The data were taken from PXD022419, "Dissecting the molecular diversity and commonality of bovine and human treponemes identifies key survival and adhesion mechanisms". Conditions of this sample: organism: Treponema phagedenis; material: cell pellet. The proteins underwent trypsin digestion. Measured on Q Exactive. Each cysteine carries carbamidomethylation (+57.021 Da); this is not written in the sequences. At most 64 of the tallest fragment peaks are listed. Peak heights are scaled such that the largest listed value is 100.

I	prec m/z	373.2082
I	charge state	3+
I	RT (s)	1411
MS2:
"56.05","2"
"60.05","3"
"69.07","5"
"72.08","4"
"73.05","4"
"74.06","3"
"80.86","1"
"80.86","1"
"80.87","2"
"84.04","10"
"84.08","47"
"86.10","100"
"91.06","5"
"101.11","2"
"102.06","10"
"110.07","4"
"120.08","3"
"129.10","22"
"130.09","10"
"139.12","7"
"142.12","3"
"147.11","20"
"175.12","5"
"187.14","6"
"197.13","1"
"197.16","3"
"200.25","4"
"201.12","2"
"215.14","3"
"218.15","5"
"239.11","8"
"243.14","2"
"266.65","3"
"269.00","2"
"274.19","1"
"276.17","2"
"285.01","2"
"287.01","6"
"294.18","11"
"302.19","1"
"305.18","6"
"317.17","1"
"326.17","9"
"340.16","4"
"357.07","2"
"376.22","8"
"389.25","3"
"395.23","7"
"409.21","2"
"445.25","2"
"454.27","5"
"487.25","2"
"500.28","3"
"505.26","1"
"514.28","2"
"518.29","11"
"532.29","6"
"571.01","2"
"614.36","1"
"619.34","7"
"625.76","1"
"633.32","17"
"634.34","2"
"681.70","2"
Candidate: KIEELEASAK (98%)
Modified residues: none
Elemental formula: C48H84N12O18
Intensity explained: 57%
Cleavages seen: 6 of 9
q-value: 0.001
Protein match: Aspartate--tRNA ligase (aspS, A0A0B7GXJ0)
Position in protein: 341-350
Measured neutral mass: 1116.603 Da
Order not shown by the fragments: K1-E4
Labelled peaks: 60.05 -> S immonium, 74.06 -> y_1²⁺, 84.04 -> E-H2O immonium, 84.08 -> K-NH3 immonium, 86.10 -> L/I immonium, 101.11 -> a_1, 102.06 -> E immonium, 129.10 -> y_1-H2O, 130.09 -> y_1-NH3, 147.11 -> y_1, 201.12 -> y_2-NH3, 218.15 -> y_2, 305.18 -> y_3, 376.22 -> y_4, 487.25 -> y_5-H2O, 500.28 -> b_4, 505.26 -> y_5